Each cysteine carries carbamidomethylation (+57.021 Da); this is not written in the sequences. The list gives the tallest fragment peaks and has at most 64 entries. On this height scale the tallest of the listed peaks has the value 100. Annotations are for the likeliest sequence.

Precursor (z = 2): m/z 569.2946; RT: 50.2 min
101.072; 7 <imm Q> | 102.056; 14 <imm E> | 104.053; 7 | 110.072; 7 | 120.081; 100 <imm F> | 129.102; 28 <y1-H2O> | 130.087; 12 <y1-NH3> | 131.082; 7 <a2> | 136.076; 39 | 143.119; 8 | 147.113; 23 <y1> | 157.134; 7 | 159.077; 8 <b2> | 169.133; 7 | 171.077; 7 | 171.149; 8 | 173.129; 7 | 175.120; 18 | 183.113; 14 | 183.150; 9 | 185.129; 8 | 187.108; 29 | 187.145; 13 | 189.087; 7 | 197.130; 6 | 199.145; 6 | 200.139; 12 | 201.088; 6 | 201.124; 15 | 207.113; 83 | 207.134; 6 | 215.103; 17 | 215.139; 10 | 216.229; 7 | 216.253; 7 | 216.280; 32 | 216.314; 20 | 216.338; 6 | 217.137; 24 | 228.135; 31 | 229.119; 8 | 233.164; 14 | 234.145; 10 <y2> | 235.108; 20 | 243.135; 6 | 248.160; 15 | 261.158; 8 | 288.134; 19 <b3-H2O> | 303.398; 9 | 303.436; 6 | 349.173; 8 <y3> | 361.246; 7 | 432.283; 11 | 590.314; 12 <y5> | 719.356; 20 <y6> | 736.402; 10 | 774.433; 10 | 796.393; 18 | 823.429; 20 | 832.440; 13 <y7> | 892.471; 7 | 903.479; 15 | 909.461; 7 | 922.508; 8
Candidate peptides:
- ASFIELQDSK (prob. 0.99)
Modified residues: none | Calculated mass: 1136.5714 Da | Precursor error: +2.9 ppm | Bonds covered: 7 of 9 | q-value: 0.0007 | Stretches of unproven order: A1-S2, L6-Q7

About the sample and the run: Proteins were subjected to digestion with trypsin. Peptides were fragmented with HCD.